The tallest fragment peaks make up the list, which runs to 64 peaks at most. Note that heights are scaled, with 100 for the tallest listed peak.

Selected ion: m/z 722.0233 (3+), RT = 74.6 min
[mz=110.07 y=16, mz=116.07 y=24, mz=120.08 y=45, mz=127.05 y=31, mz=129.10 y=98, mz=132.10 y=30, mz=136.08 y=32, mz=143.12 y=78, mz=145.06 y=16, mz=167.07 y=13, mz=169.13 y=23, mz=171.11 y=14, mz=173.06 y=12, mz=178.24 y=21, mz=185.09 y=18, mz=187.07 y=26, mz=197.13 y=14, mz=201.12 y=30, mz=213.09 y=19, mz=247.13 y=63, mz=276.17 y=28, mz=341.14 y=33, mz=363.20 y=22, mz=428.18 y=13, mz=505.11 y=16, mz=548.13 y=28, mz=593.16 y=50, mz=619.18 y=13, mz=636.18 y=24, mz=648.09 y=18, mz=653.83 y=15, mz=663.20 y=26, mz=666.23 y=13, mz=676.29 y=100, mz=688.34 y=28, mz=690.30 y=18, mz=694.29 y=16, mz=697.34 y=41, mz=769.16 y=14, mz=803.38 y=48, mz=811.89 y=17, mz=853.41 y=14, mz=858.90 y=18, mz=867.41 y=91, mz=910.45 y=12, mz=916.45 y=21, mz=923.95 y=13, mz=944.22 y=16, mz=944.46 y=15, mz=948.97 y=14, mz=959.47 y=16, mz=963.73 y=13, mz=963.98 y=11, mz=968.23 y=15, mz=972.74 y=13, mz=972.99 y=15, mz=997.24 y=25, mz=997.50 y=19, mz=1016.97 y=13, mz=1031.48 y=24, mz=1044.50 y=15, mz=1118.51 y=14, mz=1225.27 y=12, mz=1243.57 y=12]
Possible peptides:
  FKSPDDPSRYISPDQLADL: 99%
Modifications: none; Molecular formula: C96H146N24O33; Calculated monoisotopic mass: 2163.0484 Da; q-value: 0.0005; Protein: Alpha-enolase (ENO1, P06733); Taxon: Homo sapiens; Order taken from the database: F1-K2, P4-D6, P7-I11, P13-D14
Matched peaks: 120.08 is imm. F, 132.10 is y1+, 136.08 is imm. Y, 247.13 is y2+, 276.17 is b2+, 341.14 is int(PDQ), 363.20 is b3+, 428.18 is int(SPDQ), 653.83 is b11++, 688.34 is b12-H2O++, 690.30 is b6+, 697.34 is b12++, 803.38 is b14++, 858.90 is b15-NH3++, 867.41 is b15++, 923.95 is b16++, 959.47 is b17++, 1016.97 is b18++

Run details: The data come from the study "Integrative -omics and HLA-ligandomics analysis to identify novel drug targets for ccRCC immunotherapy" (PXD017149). Source organism: Homo sapiens. Sample details: material: tumor tissue; clinical group: clear cell renal cell carcinoma; extract: HLA class II peptides (Tü39 and L243 immunoprecipitation). The peptides were analyzed without enzymatic digestion. Spectra were recorded on LTQ Orbitrap using HCD fragmentation.